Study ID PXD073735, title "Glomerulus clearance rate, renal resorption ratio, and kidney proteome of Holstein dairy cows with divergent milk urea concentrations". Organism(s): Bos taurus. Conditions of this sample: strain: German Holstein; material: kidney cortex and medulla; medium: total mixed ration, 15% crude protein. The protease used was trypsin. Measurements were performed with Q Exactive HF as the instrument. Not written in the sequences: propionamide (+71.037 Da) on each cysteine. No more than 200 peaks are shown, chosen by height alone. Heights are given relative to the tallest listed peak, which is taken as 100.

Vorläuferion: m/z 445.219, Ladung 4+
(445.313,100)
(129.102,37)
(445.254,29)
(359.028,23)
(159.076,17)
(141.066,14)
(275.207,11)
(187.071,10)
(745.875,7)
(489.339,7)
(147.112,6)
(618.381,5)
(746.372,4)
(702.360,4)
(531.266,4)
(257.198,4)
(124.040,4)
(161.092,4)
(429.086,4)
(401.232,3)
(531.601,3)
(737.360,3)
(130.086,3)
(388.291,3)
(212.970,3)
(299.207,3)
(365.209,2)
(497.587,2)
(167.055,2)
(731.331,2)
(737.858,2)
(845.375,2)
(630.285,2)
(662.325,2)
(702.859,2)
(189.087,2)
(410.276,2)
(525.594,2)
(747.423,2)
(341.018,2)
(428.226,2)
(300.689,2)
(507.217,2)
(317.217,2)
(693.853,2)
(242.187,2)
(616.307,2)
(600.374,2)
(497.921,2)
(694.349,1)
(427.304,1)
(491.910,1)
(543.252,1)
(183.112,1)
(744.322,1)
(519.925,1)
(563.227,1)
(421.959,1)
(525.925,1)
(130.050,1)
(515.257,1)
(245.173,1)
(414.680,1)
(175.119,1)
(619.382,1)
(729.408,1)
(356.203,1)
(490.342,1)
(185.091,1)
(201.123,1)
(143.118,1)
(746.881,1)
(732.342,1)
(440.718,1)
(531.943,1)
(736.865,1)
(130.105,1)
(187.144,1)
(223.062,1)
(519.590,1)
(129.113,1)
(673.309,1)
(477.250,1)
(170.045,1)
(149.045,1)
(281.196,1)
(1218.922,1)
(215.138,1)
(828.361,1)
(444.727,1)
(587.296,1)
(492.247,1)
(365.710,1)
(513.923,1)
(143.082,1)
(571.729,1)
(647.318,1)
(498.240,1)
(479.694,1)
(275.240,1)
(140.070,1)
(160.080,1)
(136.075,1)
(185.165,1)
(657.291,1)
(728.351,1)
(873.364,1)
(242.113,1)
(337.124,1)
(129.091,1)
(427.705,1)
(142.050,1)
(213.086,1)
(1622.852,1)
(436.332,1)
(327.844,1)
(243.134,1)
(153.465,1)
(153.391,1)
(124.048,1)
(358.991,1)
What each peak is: 129.102 y1-H2O, 129.113 imm R, 130.086 y1-NH3, 147.112 y1, 159.076 a2, 160.080 a2 isotope, 187.071 b2, 245.173 y4++, 257.198 y2-H2O, 275.207 y2, 300.689 y5-H2O++, 365.209 y6-H2O++, 365.710 y6-H2O++ isotope, 388.291 y3, 428.226 int GRVD, 440.718 precursor-H2O++++, 489.339 y4, 490.342 y4 isotope, 497.587 y13+++, 497.921 y13+++ isotope, 507.217 b10-H2O++, 531.266 y14+++, 531.601 y14+++ isotope, 600.374 y5-H2O, 618.381 y5, 619.382 y5 isotope, 702.360 y12++, 702.859 y12++ isotope, 729.408 y6-H2O, 736.865 y13-H2O++, 737.360 y13-NH3++, 737.858 y13-NH3++ isotope, 745.875 y13++, 746.372 y13++ isotope, 747.423 y6
Sequence: GETSGRVDDNEETIKK
Confidence: 99%
Competing matches: none in contention
Modified residues: none
Elemental formula: C71H120N22O31
Calculated mass: 1776.8490 Da
Backbone bonds with an ion: 9 of 15
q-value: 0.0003
From protein: Adenylate kinase isoenzyme 1 (AK1, P00570)
Position in protein: 133-148
Neutral mass: 1776.847 Da
Order not shown by the fragments: G1-E2, G5-N10